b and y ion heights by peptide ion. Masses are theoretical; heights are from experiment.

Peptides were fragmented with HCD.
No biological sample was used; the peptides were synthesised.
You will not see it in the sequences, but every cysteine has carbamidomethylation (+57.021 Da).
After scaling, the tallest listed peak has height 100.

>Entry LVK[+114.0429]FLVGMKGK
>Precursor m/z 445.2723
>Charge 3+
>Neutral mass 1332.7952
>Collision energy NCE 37
#m/z  RA [%]  label
147.113  18  y1
204.134  40  y2
213.160  15  b2
232.138  3  y4²⁺
260.649  9  y5²⁺
310.183  4  y6²⁺
332.229  45  y3
455.298  16  b3
463.270  12  y4
520.291  100  y5
602.366  15  b4
619.360  48  y6
715.450  8  b5
732.444  19  y7
879.512  16  y8
$$$$

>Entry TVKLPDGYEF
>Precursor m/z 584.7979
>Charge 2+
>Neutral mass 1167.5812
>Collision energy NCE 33
#m/z  RA [%]  label
166.086  100  y1
201.123  43  b2
295.129  11  y2
329.218  8  b3
437.737  5  b8²⁺
442.302  32  b4
654.382  6  b6
711.404  25  b7
727.293  30  y6
840.377  10  y7
874.467  28  b8
968.472  53  y8
1003.509  14  b9
$$$$

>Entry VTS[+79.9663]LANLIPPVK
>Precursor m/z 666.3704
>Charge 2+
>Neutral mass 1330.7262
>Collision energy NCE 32
#m/z  RA [%]  label
147.113  4  y1
201.123  6  b2
343.234  7  y3
368.122  2  b3
440.287  100  y4
553.371  8  y5
779.370  3  b7
780.498  12  y7
851.535  13  y8
964.619  2  y9
1131.617  3  y10
$$$$

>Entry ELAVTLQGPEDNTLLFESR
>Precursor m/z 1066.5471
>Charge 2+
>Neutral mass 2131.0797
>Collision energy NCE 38
#m/z  RA [%]  label
175.119  18  y1
243.134  63  b2
262.151  54  y2
314.171  66  b3
391.194  22  y3
413.239  13  b4
514.287  9  b5
538.262  36  y4
627.371  2  b6
651.346  31  y5
660.825  2  y11²⁺
764.430  18  y6
865.478  13  y7
979.521  79  y8
1094.548  23  y9
1223.590  4  y10
1320.643  46  y11
1377.664  100  y12
1505.723  15  y13
1618.807  12  y14
1719.855  8  y15
$$$$

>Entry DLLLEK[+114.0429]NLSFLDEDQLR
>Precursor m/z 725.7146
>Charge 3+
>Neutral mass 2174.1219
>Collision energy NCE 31
#m/z  RA [%]  label
175.119  12  y1
229.118  73  b2
288.203  7  y2
342.202  40  b3
416.262  16  y3
444.725  4  y7²⁺
455.286  7  b4
518.259  2  y8²⁺
527.301  2  b8²⁺
531.289  19  y4
584.329  5  b5
660.331  32  y5
775.358  100  y6
796.407  18  y12²⁺
826.467  4  b6
860.929  11  y13²⁺
888.442  56  y7
917.471  15  y14²⁺
940.510  5  b7
974.013  11  y15²⁺
1035.510  36  y8
1053.594  2  b8
1122.543  42  y9
1140.626  4  b9
1235.627  8  y10
1287.694  4  b10
1349.670  10  y11
$$$$

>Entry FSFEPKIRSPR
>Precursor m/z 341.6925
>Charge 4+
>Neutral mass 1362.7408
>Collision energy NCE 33
#m/z  RA [%]  label
175.119  7  y1
235.108  8  b2
258.156  1  y4²⁺
272.172  4  y2
285.184  3  y7³⁺
314.698  7  y5²⁺
359.204  6  y3
378.746  14  y6²⁺
427.272  100  y7²⁺
491.793  28  y8²⁺
515.305  1  y4
565.327  11  y9²⁺
628.389  1  y5
$$$$